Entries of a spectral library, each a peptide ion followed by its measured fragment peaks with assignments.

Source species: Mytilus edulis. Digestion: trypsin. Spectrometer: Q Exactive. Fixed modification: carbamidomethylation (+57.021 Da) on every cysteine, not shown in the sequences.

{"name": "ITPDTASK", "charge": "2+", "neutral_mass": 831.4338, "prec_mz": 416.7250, "mzs": [69.071, 70.066, 72.081, 74.061, 84.081, 86.097, 101.108, 125.107, 129.102, 130.086, 142.123, 147.113, 152.107, 169.133, 175.119, 185.092, 187.144, 201.123, 213.087, 215.139, 216.136, 218.150, 234.145, 270.106, 296.125, 300.652, 305.182, 309.659, 314.134, 341.144, 357.177, 360.181, 367.161, 385.171, 406.230, 454.191, 460.215, 472.203, 490.212, 521.259, 545.301, 573.299, 589.319, 590.311, 600.298, 618.310, 658.385, 686.384, 718.422, 719.355], "intensities": [4, 27, 1, 6, 20, 100, 1, 2, 26, 10, 22, 11, 4, 4, 2, 4, 48, 1, 8, 19, 2, 1, 8, 1, 4, 1, 7, 28, 7, 1, 1, 2, 3, 5, 19, 4, 3, 3, 1, 13, 5, 6, 2, 3, 4, 41, 3, 2, 1, 3], "ion": ["", "Imm-P", "", "Imm-T", "Imm-K-NH3", "Imm-L/I", "Imm-K", "", "y1-H2O+", "y1-NH3+", "", "y1+", "", "", "", "internal PD-CO", "a2+", "", "internal PD", "b2+", "y2-H2O+", "", "y2+", "", "internal TPD-H2O", "y6-H2O++", "y3+", "y6++", "internal TPD", "", "", "y7++", "", "internal PDTA", "y4+", "", "", "internal PDTAS", "", "y5+", "", "", "", "", "y6-H2O+", "y6+", "", "", "", "y7+"]}
P(correct): 99%

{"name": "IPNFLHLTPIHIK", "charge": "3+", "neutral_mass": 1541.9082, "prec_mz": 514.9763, "mzs": [110.064, 110.071, 120.080, 129.065, 129.102, 130.064, 130.086, 132.080, 136.075, 143.117, 147.112, 159.091, 169.096, 170.060, 171.111, 175.119, 183.112, 183.148, 185.164, 187.143, 197.128, 199.180, 201.122, 212.102, 215.137, 216.097, 223.156, 228.133, 234.122, 235.115, 240.096, 245.128, 251.148, 260.194, 322.185, 348.203, 359.168, 371.152, 397.252, 430.225, 432.766, 472.254, 490.299, 536.320, 552.287, 585.826, 586.825, 607.391, 609.312, 651.343, 666.887, 708.434, 715.419, 722.385, 728.889, 739.374, 746.414, 821.520, 822.506, 823.432, 859.435, 958.587, 1006.499, 1033.571], "intensities": [5, 100, 60, 9, 46, 20, 23, 9, 52, 7, 30, 27, 5, 6, 5, 33, 6, 7, 8, 37, 7, 8, 7, 29, 7, 7, 13, 6, 7, 5, 8, 7, 25, 8, 5, 9, 19, 7, 20, 35, 5, 7, 5, 6, 7, 5, 5, 31, 7, 6, 5, 18, 6, 26, 8, 5, 5, 9, 5, 8, 22, 7, 6, 22], "ion": ["", "Imm-H", "Imm-F", "", "y1-H2O+", "", "y1-NH3+", "", "", "", "y1+", "", "", "", "", "", "", "a2+", "", "", "", "", "", "", "", "", "", "", "", "", "", "", "", "y2+", "", "internal PIH", "internal PNF", "", "y3+", "", "", "b4+", "", "", "", "", "", "y5+", "internal PNFLH", "", "y11++", "y6+", "y12++", "b6+", "", "", "", "y7+", "", "", "", "y8+", "", "b9+"]}
P(correct): 99%

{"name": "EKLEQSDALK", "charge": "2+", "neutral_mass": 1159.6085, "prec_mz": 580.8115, "mzs": [84.045, 84.081, 86.060, 86.097, 101.071, 102.055, 110.071, 129.102, 130.086, 136.075, 139.086, 147.113, 171.113, 175.118, 180.101, 195.112, 212.138, 222.123, 225.087, 226.154, 240.098, 240.133, 243.133, 244.165, 258.144, 260.196, 261.125, 270.180, 274.102, 310.138, 331.125, 331.233, 335.209, 345.211, 351.166, 353.217, 369.177, 371.229, 373.206, 442.154, 446.259, 464.248, 482.259, 484.782, 498.216, 513.193, 515.314, 516.290, 519.305, 533.293, 563.293, 571.812, 572.304, 610.323, 644.327, 661.346, 728.475, 755.353, 772.386, 790.392, 812.377, 843.505, 903.478, 952.552], "intensities": [7, 44, 8, 25, 2, 4, 4, 100, 17, 6, 5, 33, 2, 4, 2, 4, 2, 9, 4, 4, 2, 40, 2, 20, 9, 9, 2, 5, 5, 2, 2, 11, 8, 4, 5, 9, 2, 12, 4, 5, 5, 2, 2, 2, 2, 2, 2, 8, 2, 14, 2, 8, 6, 2, 8, 11, 2, 2, 9, 25, 2, 2, 40, 2], "ion": ["Imm-E-H2O", "Imm-K-NH3", "", "Imm-L/I", "Imm-Q", "a1+", "", "y1-H2O+", "y1-NH3+", "", "", "y1+", "", "", "", "", "", "", "", "", "", "b2-H2O+", "internal LE", "", "b2+", "y2+", "", "", "internal SDA", "", "internal QSD", "y3+", "", "", "", "b3-H2O+", "", "b3+", "", "", "y4+", "", "b4-H2O+", "", "", "", "", "y9++", "", "y5+", "", "prec-H2O++", "prec-NH3++", "b5-H2O+", "y6-NH3+", "y6+", "", "", "y7-H2O+", "y7+", "b7-H2O+", "", "y8+", ""]}
P(correct): 99%

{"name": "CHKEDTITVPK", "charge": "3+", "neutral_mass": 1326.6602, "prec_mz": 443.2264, "mzs": [101.071, 102.055, 110.071, 116.070, 129.093, 129.102, 130.086, 133.042, 136.075, 147.112, 157.097, 159.113, 167.080, 173.128, 175.119, 185.091, 187.144, 201.123, 226.154, 227.138, 240.133, 244.165, 253.074, 266.161, 271.174, 281.069, 286.140, 288.203, 295.138, 298.096, 310.174, 335.635, 343.232, 368.148, 368.644, 372.160, 377.152, 386.158, 387.269, 411.180, 419.695, 420.196, 426.190, 428.702, 446.220, 479.226, 484.217, 516.313, 555.233, 556.309, 557.364, 573.334, 670.256, 683.379, 684.364, 701.392, 753.293, 770.412, 771.300, 788.424, 798.400, 799.415, 854.339, 968.425], "intensities": [12, 3, 12, 3, 2, 42, 15, 7, 2, 24, 26, 2, 2, 6, 18, 13, 12, 2, 19, 3, 2, 93, 3, 2, 2, 8, 2, 5, 3, 19, 3, 3, 5, 4, 2, 2, 7, 2, 6, 3, 6, 7, 3, 11, 2, 2, 2, 2, 7, 3, 3, 42, 5, 2, 11, 37, 9, 5, 7, 100, 6, 2, 2, 2], "ion": ["", "Imm-E", "Imm-H", "", "", "y1-H2O+", "y1-NH3+", "a1+", "", "y1+", "", "", "", "", "", "", "", "", "y2-H2O+", "y2-NH3+", "", "y2+", "", "", "", "", "", "", "", "b2+", "", "b5++", "y3+", "", "", "", "b6-H2O++", "b6++", "", "", "", "", "b3+", "", "", "", "b8-H2O++", "", "b4+", "", "y5+", "", "b5+", "", "", "", "b6-H2O+", "", "b6+", "", "", "", "", ""]}
P(correct): 99%

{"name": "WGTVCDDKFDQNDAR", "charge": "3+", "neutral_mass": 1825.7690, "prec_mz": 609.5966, "mzs": [129.102, 130.064, 130.085, 132.080, 136.075, 147.112, 158.091, 159.078, 159.091, 170.059, 173.127, 175.118, 177.101, 183.112, 199.086, 201.122, 215.138, 226.118, 227.081, 235.107, 239.094, 240.133, 244.107, 244.129, 246.155, 249.158, 282.122, 285.009, 299.060, 310.117, 328.126, 345.155, 355.068, 373.078, 391.089, 415.034, 418.993, 475.225, 494.303, 554.753, 586.257, 603.283, 604.277, 673.359, 683.771, 692.278, 692.785, 704.335, 717.378, 718.304, 742.314, 773.393, 805.339, 812.341, 820.849, 846.421, 865.376, 881.393, 991.506, 993.472, 1108.490, 1223.516, 1383.548, 1384.571], "intensities": [47, 31, 10, 28, 31, 15, 6, 6, 82, 74, 17, 33, 5, 11, 9, 18, 13, 11, 18, 14, 24, 16, 10, 8, 100, 11, 6, 21, 25, 13, 12, 12, 85, 11, 12, 13, 10, 16, 10, 13, 12, 56, 15, 11, 6, 21, 23, 12, 9, 56, 13, 13, 12, 10, 15, 10, 63, 15, 9, 19, 12, 18, 16, 11], "ion": ["", "", "", "", "", "", "y1-NH3+", "internal GT", "Imm-W", "", "internal TV-CO", "y1+", "", "internal TV-H2O", "", "internal TV", "", "", "", "", "", "", "b2+", "internal DK", "y2+", "", "", "", "", "", "", "b3+", "", "", "internal CDD", "", "", "y4+", "", "y9++", "y5-NH3+", "y5+", "", "", "y11-NH3++", "y11++", "y11++ isotope", "", "", "y6+", "", "", "", "y14-NH3++", "y14++", "", "y7+", "", "", "y8+", "y9+", "y10+", "y11+", ""]}
P(correct): 99%